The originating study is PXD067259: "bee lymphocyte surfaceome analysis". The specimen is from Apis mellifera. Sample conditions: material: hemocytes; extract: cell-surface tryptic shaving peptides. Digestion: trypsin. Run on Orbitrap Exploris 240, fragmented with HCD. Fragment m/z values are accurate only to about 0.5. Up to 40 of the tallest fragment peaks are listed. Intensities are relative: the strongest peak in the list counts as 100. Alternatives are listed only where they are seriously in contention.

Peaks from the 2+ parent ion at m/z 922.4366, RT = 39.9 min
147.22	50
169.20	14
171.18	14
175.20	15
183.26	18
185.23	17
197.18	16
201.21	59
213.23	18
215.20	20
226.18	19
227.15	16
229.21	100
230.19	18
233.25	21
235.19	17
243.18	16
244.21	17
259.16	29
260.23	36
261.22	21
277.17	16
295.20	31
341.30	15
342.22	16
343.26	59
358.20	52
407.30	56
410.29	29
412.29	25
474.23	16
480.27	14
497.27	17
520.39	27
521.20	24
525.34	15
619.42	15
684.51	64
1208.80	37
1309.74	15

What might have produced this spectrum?
VEELSM(+15.99)EM(+15.99)EDVIFLK, 0.99

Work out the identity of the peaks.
{"147.22": "y1", "201.21": "a2", "229.21": "b2", "243.18": "y2-NH3", "260.23": "y2", "358.20": "b3", "407.30": "y3", "520.39": "y4", "619.42": "y5"}

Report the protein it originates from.
Thioredoxin (409451, A0A7M7GAL3), residues 42 to 56.